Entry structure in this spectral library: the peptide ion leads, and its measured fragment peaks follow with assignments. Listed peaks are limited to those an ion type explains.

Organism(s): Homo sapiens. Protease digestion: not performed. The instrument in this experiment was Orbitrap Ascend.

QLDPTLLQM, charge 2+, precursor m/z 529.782
150.059 21 y1
225.124 10 b2-NH3
242.150 34 b2
260.106 41 y2-H2O
261.090 31 y2-NH3
278.117 13 y2
294.182 11 int PTL-H2O
312.191 9 int PTL
391.197 9 y3
537.264 17 b5-H2O
538.254 11 b5-NH3
555.278 12 b5
650.352 31 b6-H2O
668.364 100 b6
685.357 11 y6-NH3
781.448 33 b7
Confidence: 0.85
Not ruled out: ELTNPLLQM [0.15]

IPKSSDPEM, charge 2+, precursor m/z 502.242
150.058 23 y1
183.149 3 a2
199.108 6 int PE-CO
211.145 4 b2
213.087 14 int DP
226.156 7 int PK
227.103 13 int PE
261.090 7 y2-H2O
342.128 3 int DPE
358.145 7 y3-H2O
363.196 4 b7^2
376.154 18 y3
418.193 5 int KSSD
436.695 4 y8-H2O^2
515.246 43 int PKSSD
610.317 4 b6-H2O
612.299 3 int PKSSDP
628.330 38 b6
725.388 8 b7
793.339 11 y7
836.416 5 b8-H2O
854.428 62 b8
890.392 100 y8
Confidence: 0.99